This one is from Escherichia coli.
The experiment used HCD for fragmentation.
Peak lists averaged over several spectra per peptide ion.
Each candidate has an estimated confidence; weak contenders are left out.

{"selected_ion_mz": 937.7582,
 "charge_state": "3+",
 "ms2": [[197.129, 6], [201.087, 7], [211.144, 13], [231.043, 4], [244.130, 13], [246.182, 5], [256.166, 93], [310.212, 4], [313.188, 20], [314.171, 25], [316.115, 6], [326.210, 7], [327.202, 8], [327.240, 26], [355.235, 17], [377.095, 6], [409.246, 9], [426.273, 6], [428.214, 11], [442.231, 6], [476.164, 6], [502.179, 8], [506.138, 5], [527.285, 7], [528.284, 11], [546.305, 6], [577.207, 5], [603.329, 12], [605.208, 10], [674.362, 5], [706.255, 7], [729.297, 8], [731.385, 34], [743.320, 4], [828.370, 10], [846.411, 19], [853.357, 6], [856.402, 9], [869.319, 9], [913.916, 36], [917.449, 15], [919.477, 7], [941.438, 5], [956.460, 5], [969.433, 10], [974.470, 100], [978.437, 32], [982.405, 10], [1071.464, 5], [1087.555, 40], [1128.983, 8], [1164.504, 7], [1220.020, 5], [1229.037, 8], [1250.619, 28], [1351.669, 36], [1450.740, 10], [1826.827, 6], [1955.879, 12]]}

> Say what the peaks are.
{"int. AE": 201.087, "y2": 246.182, "b3": 256.166, "int. AAVA": 313.188, "int. AED": 316.115, "a4": 327.240, "b4": 355.235, "y3": 409.246, "b5": 426.273, "int. PC[+305.0682]": 506.138, "y4": 546.305, "y5": 603.329, "int. PC[+305.0682]V": 605.208, "y6": 674.362, "int. PC[+305.0682]VT": 706.255, "y7": 731.385, "y8": 846.411, "b9": 856.402, "int. PC[+305.0682]VTY": 869.319, "y9": 917.449, "y10-H2O": 956.460, "y16-H2O(2+)": 969.433, "y10": 974.470, "y16(2+)": 978.437, "int. PC[+305.0682]VTYI": 982.405, "y18(2+)": 1071.464, "y11": 1087.555, "y19(2+)": 1128.983, "y21-H2O(2+)": 1220.020, "y12": 1250.619, "y13": 1351.669, "y14": 1450.740, "y16": 1955.879}

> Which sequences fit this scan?
1. IAAVAEDGEPC[+305.0682]VTYIGADGAGHYVK | confident, 99%

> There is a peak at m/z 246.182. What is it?
The ion observed at m/z 246.182 is y2. It represents the last 2 residues (VK), charge 1+.

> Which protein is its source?
6-phosphogluconate dehydrogenase, decarboxylating (gnd, P00350), residues 159 to 183.

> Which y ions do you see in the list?
y2, y3, y4, y5, y6, y7, y8, y9, y10, y11, y12, y13, y14, y16, y18 and y19.

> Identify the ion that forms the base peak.
That's y10 at m/z 974.470, in other words the last 10 residues (GADGAGHYVK), charge 1+.